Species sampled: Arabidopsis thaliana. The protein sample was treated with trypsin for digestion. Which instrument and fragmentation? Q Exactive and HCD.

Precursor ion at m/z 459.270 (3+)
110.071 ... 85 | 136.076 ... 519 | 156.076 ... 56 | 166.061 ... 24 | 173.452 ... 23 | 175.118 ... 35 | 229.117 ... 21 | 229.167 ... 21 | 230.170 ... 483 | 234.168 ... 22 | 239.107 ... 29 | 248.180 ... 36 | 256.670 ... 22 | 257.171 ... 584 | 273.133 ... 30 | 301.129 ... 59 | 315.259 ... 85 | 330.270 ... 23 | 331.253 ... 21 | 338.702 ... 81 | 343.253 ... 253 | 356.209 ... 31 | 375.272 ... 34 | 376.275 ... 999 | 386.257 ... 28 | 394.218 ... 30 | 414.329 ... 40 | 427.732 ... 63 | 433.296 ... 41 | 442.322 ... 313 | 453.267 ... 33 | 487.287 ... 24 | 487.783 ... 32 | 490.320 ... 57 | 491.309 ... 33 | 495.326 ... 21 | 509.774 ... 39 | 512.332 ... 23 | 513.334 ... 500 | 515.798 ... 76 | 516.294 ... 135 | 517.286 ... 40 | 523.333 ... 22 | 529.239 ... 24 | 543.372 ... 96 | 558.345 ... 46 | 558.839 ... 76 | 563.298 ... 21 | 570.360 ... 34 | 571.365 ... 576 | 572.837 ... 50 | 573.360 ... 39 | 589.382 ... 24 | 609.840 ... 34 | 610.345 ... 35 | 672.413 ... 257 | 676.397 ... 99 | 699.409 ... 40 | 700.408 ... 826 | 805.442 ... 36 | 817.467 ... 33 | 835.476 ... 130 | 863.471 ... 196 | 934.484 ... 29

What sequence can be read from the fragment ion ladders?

The precursor sits at m/z 459.270 with charge 3+, so the neutral mass is 1374.788 Da.

We read the y series from the C-terminus, starting from water plus a proton (19.018):
y1 376.275: +357.257 = K(+229.16)
y2 513.334: +137.059 = H
y3 676.397: +163.063 = Y
y4 805.442: +129.045 = E
y5 934.484: +129.042 = E
Step from the final y ion to the whole peptide (MH+): 441.31 = a gap, perhaps L/I + V, after taking off the terminal +229.16

b ladder, read from the N-terminal end, beginning with a proton (1.007):
b1 343.253: +342.246 = L/I with the terminal +229.16
b2 442.322: +99.069 = V
b3 571.365: +129.043 = E
b4 700.408: +129.043 = E
b5 863.471: +163.063 = Y
Spacing between the final b ion and MH+ minus water: 494.31 = a gap, perhaps H + K(+229.16)

It matches [TMT6plex]-LVEEYHK[TMT6plex], which is 1374.791 Da by calculation. Telling L from I takes more than these masses.

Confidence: 0.99
Assigned peaks: 110.071: imm(H) | 136.076: imm(Y) | 229.117: int VE | 230.170: intact tag | 257.171: y2++ | 273.133: int YH-CO | 301.129: int YH | 315.259: a1 | 338.702: y3++ | 343.253: b1 | 376.275: y1 | 394.218: y4-H2O++ | 414.329: a2 | 442.322: b2 | 453.267: prec-H2O+++ | 495.326: y2-H2O | 513.334: y2 | 543.372: a3 | 571.365: b3 | 672.413: a4 | 676.397: y3 | 700.408: b4 | 805.442: y4 | 835.476: a5 | 863.471: b5 | 934.484: y5